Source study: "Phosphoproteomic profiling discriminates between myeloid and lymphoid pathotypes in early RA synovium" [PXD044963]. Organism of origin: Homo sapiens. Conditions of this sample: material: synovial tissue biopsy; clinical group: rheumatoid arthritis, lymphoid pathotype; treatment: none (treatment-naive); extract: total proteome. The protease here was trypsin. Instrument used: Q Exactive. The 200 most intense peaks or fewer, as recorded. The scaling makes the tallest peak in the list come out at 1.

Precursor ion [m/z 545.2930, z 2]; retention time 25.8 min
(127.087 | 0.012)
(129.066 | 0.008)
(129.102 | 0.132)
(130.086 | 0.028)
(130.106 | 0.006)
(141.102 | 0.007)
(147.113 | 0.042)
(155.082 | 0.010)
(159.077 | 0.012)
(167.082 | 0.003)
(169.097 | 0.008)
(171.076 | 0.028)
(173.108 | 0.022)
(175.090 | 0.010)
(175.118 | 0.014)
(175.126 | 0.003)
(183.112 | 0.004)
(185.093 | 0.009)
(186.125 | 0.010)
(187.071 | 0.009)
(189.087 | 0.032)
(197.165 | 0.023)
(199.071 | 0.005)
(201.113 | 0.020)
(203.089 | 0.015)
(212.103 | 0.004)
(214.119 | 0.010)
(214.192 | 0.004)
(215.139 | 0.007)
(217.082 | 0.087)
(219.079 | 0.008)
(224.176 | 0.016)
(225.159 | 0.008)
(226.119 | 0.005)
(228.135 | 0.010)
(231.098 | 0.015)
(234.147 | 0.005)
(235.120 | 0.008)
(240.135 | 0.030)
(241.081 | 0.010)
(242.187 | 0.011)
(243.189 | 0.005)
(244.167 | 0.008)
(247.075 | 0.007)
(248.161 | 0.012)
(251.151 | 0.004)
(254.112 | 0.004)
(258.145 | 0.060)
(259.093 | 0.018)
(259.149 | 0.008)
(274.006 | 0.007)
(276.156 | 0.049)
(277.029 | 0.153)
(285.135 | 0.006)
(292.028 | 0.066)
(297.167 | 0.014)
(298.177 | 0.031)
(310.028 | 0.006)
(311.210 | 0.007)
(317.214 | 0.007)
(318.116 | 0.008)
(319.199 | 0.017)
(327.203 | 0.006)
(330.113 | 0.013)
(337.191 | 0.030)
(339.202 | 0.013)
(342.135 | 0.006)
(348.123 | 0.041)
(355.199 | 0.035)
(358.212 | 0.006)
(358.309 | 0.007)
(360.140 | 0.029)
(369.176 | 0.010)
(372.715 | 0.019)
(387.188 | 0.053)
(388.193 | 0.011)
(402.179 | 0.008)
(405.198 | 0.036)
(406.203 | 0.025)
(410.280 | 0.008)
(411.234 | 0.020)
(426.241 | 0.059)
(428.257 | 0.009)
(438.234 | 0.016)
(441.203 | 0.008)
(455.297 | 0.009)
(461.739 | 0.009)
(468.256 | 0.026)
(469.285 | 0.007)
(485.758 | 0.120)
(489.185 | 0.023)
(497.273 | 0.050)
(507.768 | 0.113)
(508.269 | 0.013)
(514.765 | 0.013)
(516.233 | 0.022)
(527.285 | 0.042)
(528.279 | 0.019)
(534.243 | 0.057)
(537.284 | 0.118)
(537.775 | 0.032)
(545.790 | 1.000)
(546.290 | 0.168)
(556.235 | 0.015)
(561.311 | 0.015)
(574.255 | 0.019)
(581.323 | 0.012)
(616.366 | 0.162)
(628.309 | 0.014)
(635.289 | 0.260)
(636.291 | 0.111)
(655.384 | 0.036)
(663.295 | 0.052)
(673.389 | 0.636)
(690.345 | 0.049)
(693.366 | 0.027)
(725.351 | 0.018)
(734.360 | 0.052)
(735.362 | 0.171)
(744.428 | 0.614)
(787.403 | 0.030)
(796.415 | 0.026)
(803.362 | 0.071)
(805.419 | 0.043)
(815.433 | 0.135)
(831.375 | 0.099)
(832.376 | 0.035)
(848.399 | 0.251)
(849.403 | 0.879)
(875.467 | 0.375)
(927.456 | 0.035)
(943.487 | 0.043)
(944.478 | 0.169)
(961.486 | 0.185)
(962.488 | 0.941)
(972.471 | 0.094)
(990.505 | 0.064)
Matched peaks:
* 129.102 = y1-H2O
* 130.086 = y1-NH3
* 130.106 = y1-H2O isotope
* 147.113 = y1
* 214.192 = a2
* 224.176 = b2-H2O
* 225.159 = b2-NH3
* 242.187 = b2
* 258.145 = y2-H2O
* 259.149 = y2-H2O isotope
* 276.156 = y2
* 339.202 = b3-NH3
* 387.188 = y3-H2O
* 388.193 = y3-H2O isotope
* 405.198 = y3
* 455.297 = b4
* 516.233 = y4-H2O
* 534.243 = y4
* 635.289 = y5
* 636.291 = y5 isotope
* 734.360 = y6
* 796.415 = b7-H2O
* 831.375 = y7-NH3
* 832.376 = y7-NH3 isotope
* 848.399 = y7
* 961.486 = y8
Best candidate: KLNVTEQ[Deamidated]EK
Certainty: 0.99
Modified residues: deamidation on Q7
Formula: C46H80N12O18
Monoisotopic mass: 1088.5714 Da
Error: +0.1 ppm
Matched intensity: 17%
Cleavages seen: 8 of 8
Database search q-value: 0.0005
Species: Homo sapiens
Neutral mass: 1088.571 Da
Stretches of unproven order: none